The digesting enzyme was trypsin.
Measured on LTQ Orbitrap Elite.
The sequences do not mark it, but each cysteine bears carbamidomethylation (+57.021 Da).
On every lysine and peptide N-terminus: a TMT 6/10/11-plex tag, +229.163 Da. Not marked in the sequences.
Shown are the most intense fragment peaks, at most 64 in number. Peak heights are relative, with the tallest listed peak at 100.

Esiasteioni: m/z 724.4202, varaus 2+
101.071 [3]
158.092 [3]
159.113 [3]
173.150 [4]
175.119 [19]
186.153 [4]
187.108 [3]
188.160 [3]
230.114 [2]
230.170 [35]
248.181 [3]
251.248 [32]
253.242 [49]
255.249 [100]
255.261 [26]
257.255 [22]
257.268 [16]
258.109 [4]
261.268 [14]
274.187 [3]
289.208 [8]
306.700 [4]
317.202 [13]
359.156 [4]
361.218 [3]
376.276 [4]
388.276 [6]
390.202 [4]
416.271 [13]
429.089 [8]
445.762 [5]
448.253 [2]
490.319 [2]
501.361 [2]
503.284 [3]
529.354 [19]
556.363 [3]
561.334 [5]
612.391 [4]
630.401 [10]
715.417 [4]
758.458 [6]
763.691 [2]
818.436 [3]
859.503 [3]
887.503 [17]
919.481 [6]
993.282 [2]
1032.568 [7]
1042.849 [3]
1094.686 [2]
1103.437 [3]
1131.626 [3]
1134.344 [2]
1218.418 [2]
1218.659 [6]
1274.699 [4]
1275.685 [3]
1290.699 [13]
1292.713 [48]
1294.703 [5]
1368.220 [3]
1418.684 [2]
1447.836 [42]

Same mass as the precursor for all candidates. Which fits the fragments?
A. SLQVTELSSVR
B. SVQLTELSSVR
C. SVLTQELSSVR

C

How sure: high, 99%
Ion assignments:
- Q immonium, 101.071
- y1-NH3, 158.092
- y1, 175.119
- tag ion, 230.170
- y2, 274.187
- a1, 289.208
- b1, 317.202
- internal TQE, 359.156
- y3, 361.218
- a2, 388.276
- b2, 416.271
- y4, 448.253
- a3, 501.361
- b3, 529.354
- y5, 561.334
- b4-H2O, 612.391
- b4, 630.401
- precursor-H2O^2+, 715.417
- b5, 758.458
- y7, 818.436
- a6, 859.503
- b6, 887.503
- y8, 919.481
- y9, 1032.568
- y10, 1131.626
- precursor, 1447.836